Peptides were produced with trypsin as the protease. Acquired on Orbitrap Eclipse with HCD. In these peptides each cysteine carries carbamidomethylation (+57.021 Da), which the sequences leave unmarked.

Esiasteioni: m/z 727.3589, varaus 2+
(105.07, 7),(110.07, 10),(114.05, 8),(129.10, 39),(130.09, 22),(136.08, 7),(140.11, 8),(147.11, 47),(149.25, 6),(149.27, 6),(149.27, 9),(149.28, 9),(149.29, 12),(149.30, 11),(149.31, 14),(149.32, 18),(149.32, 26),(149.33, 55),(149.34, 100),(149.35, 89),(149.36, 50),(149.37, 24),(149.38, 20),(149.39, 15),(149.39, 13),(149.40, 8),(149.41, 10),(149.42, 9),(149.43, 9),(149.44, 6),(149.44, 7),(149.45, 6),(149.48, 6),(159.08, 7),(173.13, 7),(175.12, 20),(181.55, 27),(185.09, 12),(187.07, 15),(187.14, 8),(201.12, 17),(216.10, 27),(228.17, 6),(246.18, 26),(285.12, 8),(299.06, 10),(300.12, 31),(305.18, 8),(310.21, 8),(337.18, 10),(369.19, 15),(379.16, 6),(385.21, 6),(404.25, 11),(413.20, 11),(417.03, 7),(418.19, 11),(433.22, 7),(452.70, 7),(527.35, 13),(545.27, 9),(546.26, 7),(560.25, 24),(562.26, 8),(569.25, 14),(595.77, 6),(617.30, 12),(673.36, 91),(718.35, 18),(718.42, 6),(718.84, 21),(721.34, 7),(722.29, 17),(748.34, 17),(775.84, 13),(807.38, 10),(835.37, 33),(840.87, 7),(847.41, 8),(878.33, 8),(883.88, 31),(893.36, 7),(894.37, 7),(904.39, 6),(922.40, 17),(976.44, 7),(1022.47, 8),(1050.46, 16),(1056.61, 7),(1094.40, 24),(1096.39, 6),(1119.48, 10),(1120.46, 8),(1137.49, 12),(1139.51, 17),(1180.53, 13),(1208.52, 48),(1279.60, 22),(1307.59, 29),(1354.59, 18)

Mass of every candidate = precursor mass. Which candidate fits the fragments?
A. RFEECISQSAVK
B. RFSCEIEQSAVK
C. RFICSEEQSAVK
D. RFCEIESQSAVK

A (RFEECISQSAVK). b and y ions with a match: 14 for A, 9 for B, 9 for C and 11 for D.

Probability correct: 99%
Assigned peaks: [(129.10, "y1-H2O"), (130.09, "y1-NH3"), (147.11, "y1"), (228.17, "y2-H2O"), (246.18, "y2"), (404.25, "y4"), (418.19, "b6 2+"), (433.22, "b3"), (452.70, "b7-H2O 2+"), (560.25, "b9-H2O 2+"), (562.26, "b4"), (569.25, "b9 2+"), (595.77, "b10-H2O 2+"), (718.35, "parent-H2O 2+"), (718.84, "parent-NH3 2+"), (722.29, "b5"), (807.38, "a6"), (835.37, "b6"), (904.39, "b7-H2O"), (922.40, "b7"), (1022.47, "a8"), (1050.46, "b8"), (1119.48, "b9-H2O"), (1137.49, "b9"), (1180.53, "a10"), (1208.52, "b10"), (1279.60, "y11-H2O"), (1307.59, "b11")]